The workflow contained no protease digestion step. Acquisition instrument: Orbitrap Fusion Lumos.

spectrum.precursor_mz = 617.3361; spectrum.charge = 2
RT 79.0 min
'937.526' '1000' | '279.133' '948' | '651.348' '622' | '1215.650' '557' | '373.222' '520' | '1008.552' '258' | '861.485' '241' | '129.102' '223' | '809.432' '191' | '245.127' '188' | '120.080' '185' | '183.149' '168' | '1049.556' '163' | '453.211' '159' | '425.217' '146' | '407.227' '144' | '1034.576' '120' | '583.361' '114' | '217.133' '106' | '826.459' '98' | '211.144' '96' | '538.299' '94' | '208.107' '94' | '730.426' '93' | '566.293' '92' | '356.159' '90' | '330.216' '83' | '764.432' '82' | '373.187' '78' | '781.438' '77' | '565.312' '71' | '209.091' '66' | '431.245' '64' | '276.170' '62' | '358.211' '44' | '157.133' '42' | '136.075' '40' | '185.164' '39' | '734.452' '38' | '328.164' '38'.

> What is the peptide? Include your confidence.
QPFPLPFKPY, probability 0.99

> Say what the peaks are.
279.133 = y2, 407.227 = y3, 651.348 = y5, 764.432 = y6, 861.485 = y7, 431.245 = y7++, 1008.552 = y8, 373.187 = b3, 208.107 = b2-H2O, 209.091 = b2-NH3, 356.159 = b3-NH3, 453.211 = b4-NH3, 565.312 = b5-H2O, 566.293 = b5-NH3, 809.432 = b7-H2O, 937.526 = b8-H2O, 1034.576 = b9-H2O, 183.149 = internal PL-CO, 211.144 = internal PL, 217.133 = internal PF-CO, 245.127 = internal PF, 276.170 = internal FK, 358.211 = internal FPL, 373.222 = internal PFK, 583.361 = internal PLPFK, 120.080 = imm(F), 136.075 = imm(Y)

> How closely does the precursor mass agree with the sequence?
The m/z calculates to 617.3370, so the error is -1.4 ppm.